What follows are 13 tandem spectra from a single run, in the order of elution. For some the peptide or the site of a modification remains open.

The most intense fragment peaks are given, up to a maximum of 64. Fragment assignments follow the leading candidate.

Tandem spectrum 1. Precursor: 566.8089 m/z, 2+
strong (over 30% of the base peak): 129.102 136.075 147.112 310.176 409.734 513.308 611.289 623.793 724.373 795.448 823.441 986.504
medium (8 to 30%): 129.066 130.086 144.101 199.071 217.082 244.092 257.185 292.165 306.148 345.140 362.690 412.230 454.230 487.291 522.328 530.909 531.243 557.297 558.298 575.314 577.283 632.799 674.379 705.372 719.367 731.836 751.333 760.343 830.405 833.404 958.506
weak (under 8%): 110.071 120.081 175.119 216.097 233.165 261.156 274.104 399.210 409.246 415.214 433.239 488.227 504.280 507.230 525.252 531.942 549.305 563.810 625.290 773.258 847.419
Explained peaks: 129.066 is AG internal, 129.102 is y1-H2O, 130.086 is y1-NH3, 136.075 is immonium Y, 147.112 is y1, 292.165 is y2-H2O, 306.148 is b6^2+, 310.176 is y2, 362.690 is b7^2+, 399.210 is b4, 409.246 is y3, 522.328 is y4, 558.298 is prec-NH3^2+, 611.289 is b6, 724.373 is b7, 795.448 is a8, 823.441 is b8, 958.506 is y9-H2O, 986.504 is b9
Proposed sequence: RAGNPDLVYK
Estimated probability: 0.99
Could also be: none
Theoretical neutral mass: 1131.6037 Da
Share of listed intensity explained: 52%
Bonds covered: 5 of 9
Order taken from the database: R1-N4, P5-D6

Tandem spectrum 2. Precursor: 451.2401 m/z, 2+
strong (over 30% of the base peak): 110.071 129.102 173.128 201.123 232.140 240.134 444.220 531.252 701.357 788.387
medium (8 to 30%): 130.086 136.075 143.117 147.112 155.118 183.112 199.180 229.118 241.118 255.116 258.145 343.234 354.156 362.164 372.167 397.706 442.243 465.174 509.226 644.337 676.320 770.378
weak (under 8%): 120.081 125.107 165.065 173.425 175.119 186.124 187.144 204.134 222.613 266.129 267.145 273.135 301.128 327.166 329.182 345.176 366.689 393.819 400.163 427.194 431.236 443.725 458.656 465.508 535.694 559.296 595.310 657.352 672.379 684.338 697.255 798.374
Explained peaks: 173.128 is a2, 175.119 is y1, 183.112 is b2-H2O, 201.123 is b2, 222.613 is y4^2+, 232.140 is y2, 240.134 is b3-H2O, 258.145 is b3, 266.129 is y5^2+, 345.176 is SGIS internal, 427.194 is y4-NH3, 444.220 is y4, 531.252 is y5, 644.337 is y6, 701.357 is y7, 770.378 is y8-H2O, 788.387 is y8
Proposed sequence: LSGISPDGR
Estimated probability: 0.50
Could also be: LSGLSPDGR, 0.50
Mass alone cannot separate the I and L versions.

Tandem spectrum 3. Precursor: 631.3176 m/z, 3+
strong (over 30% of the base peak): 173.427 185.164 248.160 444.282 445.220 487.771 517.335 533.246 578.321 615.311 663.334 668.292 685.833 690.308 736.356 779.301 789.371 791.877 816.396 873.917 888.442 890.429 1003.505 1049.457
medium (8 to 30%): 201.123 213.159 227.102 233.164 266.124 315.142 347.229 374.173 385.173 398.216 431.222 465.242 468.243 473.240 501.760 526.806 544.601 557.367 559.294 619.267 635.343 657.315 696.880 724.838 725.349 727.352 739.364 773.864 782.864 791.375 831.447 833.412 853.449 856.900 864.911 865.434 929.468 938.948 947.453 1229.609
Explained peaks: 233.164 is a2, 248.160 is y2, 347.229 is y3, 398.216 is b3, 444.282 is y4, 445.220 is b7^2+, 501.760 is b8^2+, 544.601 is y14^3+, 557.367 is y5, 615.311 is y11^2+, 635.343 is a5, 663.334 is b5, 668.292 is b11^2+, 724.838 is b12^2+, 739.364 is y13-NH3^2+, 816.396 is y14^2+, 833.412 is y7, 864.911 is b15-NH3^2+, 890.429 is y8, 1003.505 is y9, 1229.609 is y11
Proposed sequence: FLHQHPEIGC[+58.0055]DIPVTK
Estimated probability: 0.90
Could also be: none

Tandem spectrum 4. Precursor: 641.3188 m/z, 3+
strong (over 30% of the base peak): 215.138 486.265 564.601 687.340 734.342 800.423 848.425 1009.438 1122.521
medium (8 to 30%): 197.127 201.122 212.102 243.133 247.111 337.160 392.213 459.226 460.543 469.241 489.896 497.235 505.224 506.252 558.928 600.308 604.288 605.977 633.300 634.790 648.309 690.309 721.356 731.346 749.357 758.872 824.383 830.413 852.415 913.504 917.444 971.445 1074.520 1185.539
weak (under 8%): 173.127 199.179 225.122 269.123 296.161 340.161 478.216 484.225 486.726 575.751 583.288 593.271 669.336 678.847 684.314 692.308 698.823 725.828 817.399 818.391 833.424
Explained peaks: 201.122 is y2-NH3, 212.102 is NP internal, 269.123 is NPG internal, 337.160 is b4, 340.161 is PGNA internal, 469.241 is y5-NH3, 486.265 is y5, 505.224 is b10^2+, 583.288 is y6-NH3, 600.308 is y6, 648.309 is b7, 678.847 is y13-NH3^2+, 687.340 is y7, 721.356 is a8, 731.346 is b8-H2O, 749.357 is b8, 800.423 is y8, 830.413 is b9-H2O, 848.425 is b9, 913.504 is y9, 917.444 is y18-NH3^2+, 1009.438 is b10, 1074.520 is y10, 1122.521 is b11
Proposed sequence: AAGHPDVTVC[+58.0055]IISNPGNAK
Estimated probability: 0.90
Could also be: none

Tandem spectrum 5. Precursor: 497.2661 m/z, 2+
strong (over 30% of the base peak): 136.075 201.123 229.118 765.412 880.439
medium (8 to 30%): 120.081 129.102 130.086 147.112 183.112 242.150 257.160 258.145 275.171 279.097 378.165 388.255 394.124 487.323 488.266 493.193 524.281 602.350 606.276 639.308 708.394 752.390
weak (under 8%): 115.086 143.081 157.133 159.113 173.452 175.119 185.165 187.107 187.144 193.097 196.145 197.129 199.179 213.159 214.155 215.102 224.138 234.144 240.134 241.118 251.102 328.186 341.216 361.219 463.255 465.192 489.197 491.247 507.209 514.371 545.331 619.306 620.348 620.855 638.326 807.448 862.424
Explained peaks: 129.102 is y1-H2O, 130.086 is y1-NH3, 136.075 is immonium Y, 147.112 is y1, 185.165 is VL-CO internal, 187.107 is DV-CO internal, 201.123 is a2, 213.159 is VL internal, 214.155 is LQ-CO internal, 215.102 is DV internal, 229.118 is b2, 242.150 is LQ internal, 251.102 is DY-CO internal, 257.160 is y2-H2O, 258.145 is y2-NH3, 275.171 is y2, 279.097 is DY internal, 328.186 is DVL internal, 341.216 is VLQ internal, 378.165 is YDV internal, 388.255 is y3, 394.124 is DYD internal, 487.323 is y4, 489.197 is b4-H2O, 491.247 is YDVL internal, 493.193 is DYDV internal, 507.209 is b4, 602.350 is y5, 606.276 is b5, 765.412 is y6, 862.424 is y7-H2O, 880.439 is y7
Proposed sequence: IDYDVLQK
Estimated probability: 0.99
Could also be: none
Theoretical neutral mass: 992.5179 Da
Share of listed intensity explained: 73%
Bonds covered: 7 of 7
Order taken from the database: none

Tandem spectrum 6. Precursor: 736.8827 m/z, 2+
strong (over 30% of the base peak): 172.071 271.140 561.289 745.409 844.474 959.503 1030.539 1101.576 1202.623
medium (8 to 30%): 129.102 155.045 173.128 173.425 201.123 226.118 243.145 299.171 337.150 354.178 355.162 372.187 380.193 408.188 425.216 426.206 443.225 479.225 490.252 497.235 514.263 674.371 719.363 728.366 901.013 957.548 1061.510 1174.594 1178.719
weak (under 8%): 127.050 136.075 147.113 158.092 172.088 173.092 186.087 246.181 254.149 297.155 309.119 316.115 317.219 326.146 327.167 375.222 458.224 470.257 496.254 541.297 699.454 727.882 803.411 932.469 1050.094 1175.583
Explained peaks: 129.102 is y1-H2O, 147.113 is y1, 158.092 is a2, 186.087 is b2, 299.171 is b3, 372.187 is y4-H2O, 458.224 is y9-NH3^2+, 541.297 is b5, 719.363 is y7, 727.882 is prec-H2O^2+, 728.366 is prec-NH3^2+, 932.469 is y9, 1061.510 is y10, 1174.594 is y11
Proposed sequence: NALLENVTLDADGK
Estimated probability: 0.90
Could also be: none
Theoretical neutral mass: 1471.7518 Da
Share of listed intensity explained: 13%
Bonds covered: 6 of 13
Order taken from the database: N1-A2, N6-V7, T8-G13

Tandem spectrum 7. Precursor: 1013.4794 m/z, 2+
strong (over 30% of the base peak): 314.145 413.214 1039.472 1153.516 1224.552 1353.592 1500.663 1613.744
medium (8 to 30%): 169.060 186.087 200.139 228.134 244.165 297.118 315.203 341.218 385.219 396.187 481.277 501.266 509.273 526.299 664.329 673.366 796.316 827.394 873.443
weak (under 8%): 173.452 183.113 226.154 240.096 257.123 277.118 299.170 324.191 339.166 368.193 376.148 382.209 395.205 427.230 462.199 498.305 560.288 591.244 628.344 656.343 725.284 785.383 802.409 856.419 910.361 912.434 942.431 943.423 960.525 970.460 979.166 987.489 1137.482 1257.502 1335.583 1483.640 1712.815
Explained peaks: 169.060 is b2-NH3, 186.087 is b2, 200.139 is QV-CO internal, 226.154 is y2-H2O, 228.134 is QV internal, 244.165 is y2, 257.123 is QQ internal, 277.118 is FE internal, 297.118 is b3-NH3, 314.145 is b3, 315.203 is y3, 341.218 is QVI internal, 376.148 is PDY internal, 385.219 is a4, 395.205 is b4-H2O, 396.187 is b4-NH3, 413.214 is b4, 462.199 is FEAN internal, 498.305 is a5, 501.266 is y5, 509.273 is b5-NH3, 526.299 is b5, 656.343 is b6-NH3, 664.329 is y6, 673.366 is b6, 785.383 is b7-NH3, 802.409 is b7, 827.394 is y7, 856.419 is b8-NH3, 873.443 is b8, 912.434 is y16-NH3^2+, 970.460 is b9-NH3, 987.489 is b9, 1039.472 is y9, 1153.516 is y10, 1224.552 is y11, 1335.583 is y12-H2O, 1353.592 is y12, 1483.640 is y13-NH3, 1500.663 is y13, 1613.744 is y14, 1712.815 is y15
Proposed sequence: GQQVIFEANPDYYGEAPK
Estimated probability: 0.99
Could also be: none
Theoretical neutral mass: 2024.9480 Da
Share of listed intensity explained: 88%
Bonds covered: 13 of 17
Order taken from the database: G1-Q2, P10-D11, G14-E15, P17-K18

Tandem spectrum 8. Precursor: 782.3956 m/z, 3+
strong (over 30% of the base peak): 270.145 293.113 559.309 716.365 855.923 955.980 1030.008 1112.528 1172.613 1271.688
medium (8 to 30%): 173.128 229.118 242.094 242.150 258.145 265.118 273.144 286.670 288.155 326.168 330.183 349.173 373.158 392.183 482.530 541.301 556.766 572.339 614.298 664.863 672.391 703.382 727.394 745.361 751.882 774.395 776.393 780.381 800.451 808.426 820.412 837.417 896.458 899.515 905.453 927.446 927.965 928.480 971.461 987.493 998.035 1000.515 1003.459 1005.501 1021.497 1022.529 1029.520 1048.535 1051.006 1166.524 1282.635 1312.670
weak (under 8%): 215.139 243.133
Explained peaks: 258.145 is y2-H2O, 270.145 is b3-H2O, 288.155 is b3, 556.766 is y9^2+, 776.393 is prec-H2O^3+, 820.412 is b8, 855.923 is y16^2+, 896.458 is y17-H2O^2+, 905.453 is y17^2+, 955.980 is y18^2+, 1029.520 is y19^2+, 1048.535 is y9-CH4SO, 1112.528 is y9, 1282.635 is y11
Proposed sequence: TSVFTVANSGVGLPM(ox)ETSKFEK
Estimated probability: 0.90
Could also be: none
Theoretical neutral mass: 2344.1621 Da
Share of listed intensity explained: 27%
Bonds covered: 7 of 21
Order taken from the database: T1-V3, A7-N8, S9-V11, G12-L13, P14-K22

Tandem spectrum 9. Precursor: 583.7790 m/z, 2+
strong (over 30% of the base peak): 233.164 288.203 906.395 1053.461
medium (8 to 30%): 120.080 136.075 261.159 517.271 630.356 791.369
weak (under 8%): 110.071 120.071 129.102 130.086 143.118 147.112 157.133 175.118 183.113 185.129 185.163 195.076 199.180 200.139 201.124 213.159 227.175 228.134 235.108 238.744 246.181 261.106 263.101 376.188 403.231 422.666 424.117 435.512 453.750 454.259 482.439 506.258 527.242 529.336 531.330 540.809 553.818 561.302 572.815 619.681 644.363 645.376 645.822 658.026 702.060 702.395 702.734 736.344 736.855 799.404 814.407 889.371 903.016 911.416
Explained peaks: 120.080 is immonium F, 175.118 is y1, 200.139 is LN-CO internal, 228.134 is LN internal, 233.164 is a2, 235.108 is FD-CO internal, 261.159 is b2, 263.101 is FD internal, 288.203 is y2, 376.188 is b3, 403.231 is y3, 424.117 is FDC[+58.0055] internal, 517.271 is y4, 527.242 is y8^2+, 630.356 is y5, 791.369 is y6, 889.371 is y7-NH3, 906.395 is y7, 1053.461 is y8
Proposed sequence: IFDC[+58.0055]LNDIR
Estimated probability: 0.90
Could also be: none

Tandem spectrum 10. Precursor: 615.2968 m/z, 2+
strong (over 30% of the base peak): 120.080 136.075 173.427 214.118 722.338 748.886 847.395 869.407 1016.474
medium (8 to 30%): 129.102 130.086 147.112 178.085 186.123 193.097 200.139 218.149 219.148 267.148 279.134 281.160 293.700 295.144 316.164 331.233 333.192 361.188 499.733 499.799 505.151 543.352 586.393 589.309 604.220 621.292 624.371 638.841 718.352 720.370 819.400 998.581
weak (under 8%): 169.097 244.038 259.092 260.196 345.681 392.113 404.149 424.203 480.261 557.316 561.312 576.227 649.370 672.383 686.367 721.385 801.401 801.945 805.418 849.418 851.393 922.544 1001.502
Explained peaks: 120.080 is immonium F, 129.102 is y1-H2O, 130.086 is y1-NH3, 147.112 is y1, 186.123 is a3, 200.139 is y2-H2O, 214.118 is b3, 218.149 is y2, 267.148 is FF-CO internal, 295.144 is FF internal, 331.233 is y3, 333.192 is a4, 361.188 is b4, 392.113 is TC[+58.0055]E internal, 404.149 is C[+58.0055]EL internal, 499.733 is y8-H2O^2+, 621.292 is y5, 722.338 is y6, 851.393 is y7-H2O, 869.407 is y7, 1016.474 is y8
Proposed sequence: GGVFFTC[+58.0055]ELAK
Estimated probability: 0.90
Could also be: none

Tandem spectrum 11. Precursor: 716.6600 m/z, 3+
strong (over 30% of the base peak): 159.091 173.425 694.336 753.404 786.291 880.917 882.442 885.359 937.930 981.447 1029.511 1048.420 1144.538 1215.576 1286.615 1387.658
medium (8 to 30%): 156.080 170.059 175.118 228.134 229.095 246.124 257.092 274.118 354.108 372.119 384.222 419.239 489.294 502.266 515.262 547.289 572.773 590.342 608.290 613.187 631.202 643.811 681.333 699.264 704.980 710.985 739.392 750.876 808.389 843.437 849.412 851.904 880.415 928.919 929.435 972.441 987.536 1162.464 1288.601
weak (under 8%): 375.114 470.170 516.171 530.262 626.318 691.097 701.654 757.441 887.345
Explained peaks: 159.091 is immonium W, 175.118 is y1, 246.124 is a2, 274.118 is b2, 375.114 is DGSD internal, 489.294 is y3, 515.262 is y7^2+, 572.773 is y8^2+, 590.342 is y4, 608.290 is y9^2+, 643.811 is y10^2+, 694.336 is y11^2+, 710.985 is prec-NH3^3+, 750.876 is y12^2+, 753.404 is y5, 808.389 is y13^2+, 851.904 is y14^2+, 880.415 is y15^2+, 880.917 is y15^2+ isotope, 882.442 is y6, 928.919 is y16-H2O^2+, 937.930 is y16^2+, 972.441 is y17-H2O^2+, 981.447 is y17^2+, 1029.511 is y7, 1144.538 is y8, 1215.576 is y9, 1286.615 is y10, 1387.658 is y11
Proposed sequence: WSDGSDLTAADFEYTWKR
Estimated probability: 0.99
Could also be: none
Theoretical neutral mass: 2146.9596 Da
Share of listed intensity explained: 62%
Bonds covered: 16 of 17
Order taken from the database: W16-K17

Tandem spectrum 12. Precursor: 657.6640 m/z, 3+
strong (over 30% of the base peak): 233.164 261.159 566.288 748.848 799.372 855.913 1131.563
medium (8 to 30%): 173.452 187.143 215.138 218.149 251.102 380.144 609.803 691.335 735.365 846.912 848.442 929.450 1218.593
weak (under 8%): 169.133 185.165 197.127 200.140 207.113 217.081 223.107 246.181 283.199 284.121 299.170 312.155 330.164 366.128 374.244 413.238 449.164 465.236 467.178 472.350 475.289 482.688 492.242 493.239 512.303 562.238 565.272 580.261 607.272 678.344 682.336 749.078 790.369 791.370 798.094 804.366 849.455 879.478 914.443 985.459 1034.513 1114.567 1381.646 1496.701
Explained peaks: 187.143 is LT-CO internal, 197.127 is LT-H2O internal, 200.140 is y2-H2O, 215.138 is LT internal, 217.081 is TD internal, 218.149 is y2, 223.107 is YS-CO internal, 233.164 is a2, 251.102 is YS internal, 261.159 is b2, 284.121 is PGE internal, 312.155 is LTD-H2O internal, 330.164 is LTD internal, 366.128 is DYS internal, 374.244 is b3, 380.144 is TDY internal, 467.178 is TDYS internal, 475.289 is b4, 492.242 is y4, 566.288 is y10^2+, 607.272 is y5, 609.803 is y11^2+, 682.336 is y12-H2O^2+, 691.335 is y12^2+, 735.365 is y6, 748.848 is y13^2+, 790.369 is y14-H2O^2+, 799.372 is y14^2+, 846.912 is y15-H2O^2+, 848.442 is y7, 855.913 is y15^2+, 929.450 is y16^2+, 1034.513 is y9, 1131.563 is y10, 1218.593 is y11, 1381.646 is y12, 1496.701 is y13
Proposed sequence: LFLTDYSPGELKDC[+58.0055]IAK
Estimated probability: 0.90
Could also be: none

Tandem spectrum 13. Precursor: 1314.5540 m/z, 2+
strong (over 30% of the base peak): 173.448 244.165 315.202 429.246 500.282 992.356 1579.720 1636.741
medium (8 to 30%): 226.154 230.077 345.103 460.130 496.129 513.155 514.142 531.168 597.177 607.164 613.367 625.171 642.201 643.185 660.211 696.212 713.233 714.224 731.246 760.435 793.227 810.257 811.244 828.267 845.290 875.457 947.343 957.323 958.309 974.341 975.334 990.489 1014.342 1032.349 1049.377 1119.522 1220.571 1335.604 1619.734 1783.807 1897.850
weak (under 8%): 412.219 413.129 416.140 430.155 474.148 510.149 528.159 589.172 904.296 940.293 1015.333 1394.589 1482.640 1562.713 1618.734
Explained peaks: 226.154 is y2-H2O, 230.077 is DN internal, 244.165 is y2, 315.202 is y3, 345.103 is DDN internal, 412.219 is y4-NH3, 416.140 is b4, 429.246 is y4, 430.155 is NDEA internal, 460.130 is DDND internal, 474.148 is DNDE internal, 500.282 is y5, 513.155 is b5-H2O, 514.142 is b5-NH3, 531.168 is b5, 613.367 is y6, 642.201 is b6-H2O, 643.185 is b6-NH3, 660.211 is b6, 713.233 is b7-H2O, 714.224 is b7-NH3, 731.246 is b7, 760.435 is y7, 828.267 is b8-NH3, 845.290 is b8, 875.457 is y8, 974.341 is b9-H2O, 975.334 is b9-NH3, 990.489 is y9, 992.356 is b9, 1032.349 is b10-NH3, 1049.377 is b10, 1119.522 is y10, 1220.571 is y11, 1335.604 is y12, 1562.713 is y14-NH3, 1579.720 is y14, 1618.734 is y15-H2O, 1619.734 is y15-NH3, 1636.741 is y15, 1783.807 is y16, 1897.850 is y17
Proposed sequence: ADDNDEANFGPFDTEDDFLANAPK
Estimated probability: 0.99
Could also be: none
Theoretical neutral mass: 2627.0936 Da
Share of listed intensity explained: 80%
Bonds covered: 18 of 23
Order taken from the database: A1-N4, P11-F12, P23-K24

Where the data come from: Study of urolithin metabolism by gut Enterocloster species. Cultures of E. asparagiformis, E. citroniae and E. pacaense were treated with urolithin M6 or DMSO vehicle, and untargeted proteomics was used to find proteins induced by the urolithin, leading to a 10-hydroxy urolithin dehydroxylase operon (uxd). Experimental condition: material: cell lysate; treatment: vehicle (DMSO); time: 4 h. The peptides come from proteins digested with trypsin. MS used: Orbitrap Fusion.